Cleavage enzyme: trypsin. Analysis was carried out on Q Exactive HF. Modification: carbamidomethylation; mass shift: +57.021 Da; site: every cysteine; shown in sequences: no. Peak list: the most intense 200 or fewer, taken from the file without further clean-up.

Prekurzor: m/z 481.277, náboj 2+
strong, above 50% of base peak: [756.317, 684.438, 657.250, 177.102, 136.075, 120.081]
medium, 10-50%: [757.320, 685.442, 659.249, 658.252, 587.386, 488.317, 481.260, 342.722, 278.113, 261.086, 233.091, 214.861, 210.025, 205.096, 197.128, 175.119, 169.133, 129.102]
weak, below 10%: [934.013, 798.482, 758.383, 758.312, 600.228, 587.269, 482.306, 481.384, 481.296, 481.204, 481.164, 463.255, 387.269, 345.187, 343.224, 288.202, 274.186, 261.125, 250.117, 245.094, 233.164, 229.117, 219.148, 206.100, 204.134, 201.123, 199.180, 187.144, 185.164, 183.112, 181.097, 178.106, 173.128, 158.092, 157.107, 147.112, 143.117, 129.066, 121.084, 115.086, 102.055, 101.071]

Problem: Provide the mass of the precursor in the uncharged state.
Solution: Multiplying (m/z − 1.00728) by 2 gives a neutral mass of 960.539 Da.

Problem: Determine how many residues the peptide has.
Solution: 8 amino acid residues.

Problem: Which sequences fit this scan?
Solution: YNPVTIVR [99%]

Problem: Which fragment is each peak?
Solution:
m/z 175.119: y1
m/z 274.186: y2
m/z 387.269: y3
m/z 488.317: y4
m/z 587.386: y5
m/z 684.438: y6
m/z 342.722: y6 2+
m/z 798.482: y7
m/z 278.113: b2
m/z 157.107: y1-H2O
m/z 158.092: y1-NH3
m/z 261.086: b2-NH3
m/z 250.117: a2
m/z 136.075: imm(Y)
m/z 343.224: y6 2+ 13C
m/z 685.442: y6 13C

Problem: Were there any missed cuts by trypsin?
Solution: Missed sites: 0.

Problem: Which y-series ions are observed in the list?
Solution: y1, y2, y3, y4, y5, y6 and y7.

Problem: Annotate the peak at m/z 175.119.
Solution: Peak m/z 175.119 -> y1: the last residue (R), charge 1+.

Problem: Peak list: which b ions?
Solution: b2.